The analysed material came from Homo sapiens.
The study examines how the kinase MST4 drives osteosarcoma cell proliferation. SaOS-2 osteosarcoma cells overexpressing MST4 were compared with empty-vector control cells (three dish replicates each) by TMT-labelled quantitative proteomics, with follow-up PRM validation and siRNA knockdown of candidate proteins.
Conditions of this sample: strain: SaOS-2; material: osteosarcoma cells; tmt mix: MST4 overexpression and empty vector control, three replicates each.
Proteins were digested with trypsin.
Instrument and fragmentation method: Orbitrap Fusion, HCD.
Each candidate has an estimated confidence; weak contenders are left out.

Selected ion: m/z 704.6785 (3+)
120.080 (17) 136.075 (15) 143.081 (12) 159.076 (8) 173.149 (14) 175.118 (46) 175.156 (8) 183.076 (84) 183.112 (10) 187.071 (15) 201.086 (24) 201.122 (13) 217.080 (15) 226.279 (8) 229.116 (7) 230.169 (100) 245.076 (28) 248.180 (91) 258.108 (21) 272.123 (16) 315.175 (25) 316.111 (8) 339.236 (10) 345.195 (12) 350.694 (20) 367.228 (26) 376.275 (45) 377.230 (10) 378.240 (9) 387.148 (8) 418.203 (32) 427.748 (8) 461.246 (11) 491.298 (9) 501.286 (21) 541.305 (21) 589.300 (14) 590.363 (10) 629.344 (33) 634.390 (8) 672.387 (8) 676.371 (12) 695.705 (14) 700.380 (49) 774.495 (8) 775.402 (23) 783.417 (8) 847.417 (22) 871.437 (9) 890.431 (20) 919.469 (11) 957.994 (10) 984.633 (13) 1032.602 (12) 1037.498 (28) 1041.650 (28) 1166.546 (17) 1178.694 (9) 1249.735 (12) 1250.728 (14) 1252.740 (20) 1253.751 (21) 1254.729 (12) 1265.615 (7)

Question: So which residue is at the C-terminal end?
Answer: Residue: arginine (R).

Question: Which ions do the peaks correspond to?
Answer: y1 +R (175.118), y4 +SAQ (461.246), y5 +Q (589.300), y7 +SV (775.402), y8 +D (890.431), y9 +F (1037.498), y10 +E (1166.546), y11 +V (1265.615), b1 +[TMT6plex]-N[Deamidated] (345.195), b3 +GV (501.286), b4 +Q (629.344), b5 +A (700.380), b6 +M[Oxidation] (847.417), b6-64 (783.417), a5 (672.387), immonium F (120.080), tag ion (230.169)

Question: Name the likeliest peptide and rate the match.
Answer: [TMT6plex]-N[Deamidated]GVQAM[Oxidation]VEFDSVQSAQR
Est. probability: 0.99

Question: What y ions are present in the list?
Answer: y1, y4, y5, y7, y8, y9, y10 and y11.

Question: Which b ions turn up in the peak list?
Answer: b1, b3, b4, b5 and b6.